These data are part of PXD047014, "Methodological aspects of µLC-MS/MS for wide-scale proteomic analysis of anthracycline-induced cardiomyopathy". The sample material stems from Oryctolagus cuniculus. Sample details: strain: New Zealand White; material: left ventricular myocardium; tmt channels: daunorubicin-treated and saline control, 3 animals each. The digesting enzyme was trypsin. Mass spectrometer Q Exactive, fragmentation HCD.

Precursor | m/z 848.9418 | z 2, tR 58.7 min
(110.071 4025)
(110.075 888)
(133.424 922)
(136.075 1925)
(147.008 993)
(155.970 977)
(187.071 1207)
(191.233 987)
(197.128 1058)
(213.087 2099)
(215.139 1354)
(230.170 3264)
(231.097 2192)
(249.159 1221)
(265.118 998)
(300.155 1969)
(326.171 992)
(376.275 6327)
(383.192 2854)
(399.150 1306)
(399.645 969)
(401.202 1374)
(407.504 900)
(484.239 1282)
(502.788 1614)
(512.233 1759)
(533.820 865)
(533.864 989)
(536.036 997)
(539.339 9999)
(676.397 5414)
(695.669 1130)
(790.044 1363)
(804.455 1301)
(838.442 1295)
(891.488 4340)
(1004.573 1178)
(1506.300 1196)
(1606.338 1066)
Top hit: ADLTEYLSQHYK(+229.16)
Estimated confidence: confident, 99%
Could also be: nothing close
PTMs: a TMT 6/10/11-plex tag on K12 | Precursor error: +1.2 ppm | Explained intensity: 72% | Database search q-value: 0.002 | Source protein: Cytochrome b-c1 complex subunit 1, mitochondrial (UQCRC1, A0A5F9DIE5) | Taxon: Oryctolagus cuniculus | Order taken from the database: A1-D2, E5-Y6
Matched peaks: y1 at 376.275; y2 at 539.339; y3 at 676.397; y4 at 804.455; y5 at 891.488; y6 at 1004.573; y6^2+ at 502.788; b2 at 187.071; b3 at 300.155; b4 at 401.202; b4-18 at 383.192; b5-18 at 512.233; int LT-18 at 197.128; int TE-18 at 213.087; int LT at 215.139; int TE at 231.097; imm. H at 110.071; imm. Y at 136.075; tag ion at 230.170